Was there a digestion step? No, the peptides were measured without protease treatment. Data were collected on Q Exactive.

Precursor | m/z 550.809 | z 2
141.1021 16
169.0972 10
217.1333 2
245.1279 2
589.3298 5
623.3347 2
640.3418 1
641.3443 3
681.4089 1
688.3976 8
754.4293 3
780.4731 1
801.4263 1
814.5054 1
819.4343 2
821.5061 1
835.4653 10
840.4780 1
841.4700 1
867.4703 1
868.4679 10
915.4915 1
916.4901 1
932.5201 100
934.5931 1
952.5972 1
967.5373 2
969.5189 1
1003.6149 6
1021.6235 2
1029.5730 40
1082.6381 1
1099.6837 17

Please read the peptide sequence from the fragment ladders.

A neutral mass of 1099.603 Da follows from the precursor at m/z 550.809 with charge 2+.

The y ladder begins at 19.018 (water plus a proton) and is read from the C-terminus:
y ion 589.3298: +570.3120 = unidentified residues
y ion 688.3976: +99.0678 = V
y ion 835.4653: +147.0677 = F
y ion 932.5201: +97.0548 = P
y ion 1029.5730: +97.0529 = P
Step from the last y ion to MH+: 71.04 = A

b ions in order from the N-terminus, measured from a proton (1.007):
b2 169.0972: +168.0899 = possibly A + P (order not shown)
b ion 868.4679: +699.3707 = unidentified residues
b ion 969.5189: +101.0510 = T
Delta mass, final b ion to full peptide (MH+ minus water): 113.08 = L/I

Given the precursor mass, the b ion at 868.4679 and the y ion at 589.3298 break bonds that are 356.18 apart: unidentified residues

What the steps support is APPFV[356.18]TL; they leave the rest open. Leu and Ile weigh the same, so both are written L.

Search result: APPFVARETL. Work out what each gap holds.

356.18 = ARE (calculated 356.181)
Calculated mass 1099.603 Da; observed 1099.603 Da.

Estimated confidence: 99%
Peak labels:
141.1021 a2
169.0972 b2
217.1333 PF-CO internal
245.1279 PF internal
589.3298 y5
688.3976 y6
835.4653 y7
840.4780 a8
868.4679 b8
915.4915 y8-NH3
916.4901 y8-NH3 13C
932.5201 y8
969.5189 b9
1029.5730 y9